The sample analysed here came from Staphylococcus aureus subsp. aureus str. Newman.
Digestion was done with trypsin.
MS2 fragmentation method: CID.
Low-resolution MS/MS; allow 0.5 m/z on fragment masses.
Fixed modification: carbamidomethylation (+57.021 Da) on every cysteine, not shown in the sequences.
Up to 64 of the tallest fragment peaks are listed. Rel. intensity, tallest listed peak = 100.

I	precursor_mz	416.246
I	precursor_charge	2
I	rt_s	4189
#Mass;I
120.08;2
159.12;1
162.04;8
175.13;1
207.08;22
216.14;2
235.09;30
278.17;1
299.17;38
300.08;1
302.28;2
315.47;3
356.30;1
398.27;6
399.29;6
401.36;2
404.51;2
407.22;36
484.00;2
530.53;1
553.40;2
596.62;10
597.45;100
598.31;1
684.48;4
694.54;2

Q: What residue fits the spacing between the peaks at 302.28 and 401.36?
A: A gap of 99.08 fits valine (V), residue mass 99.07.

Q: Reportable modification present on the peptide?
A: Reportable modification: yes; a heavy SILAC label on K7.

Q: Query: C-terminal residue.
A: Lysine (K).

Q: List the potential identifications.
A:
1) FSPVVFK[+8.0142] 98%

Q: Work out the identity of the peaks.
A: a(2) 207.08 | b(2) 235.09 | y(5)^2 299.17 | y(2) 302.28 | y(3) 401.36 | prec-H2O^2 407.22 | y(5) 597.45 | y(5) M+1 598.31 | y(6) 684.48

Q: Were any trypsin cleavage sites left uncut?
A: It has none.

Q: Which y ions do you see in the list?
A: y2, y3, y5 and y6.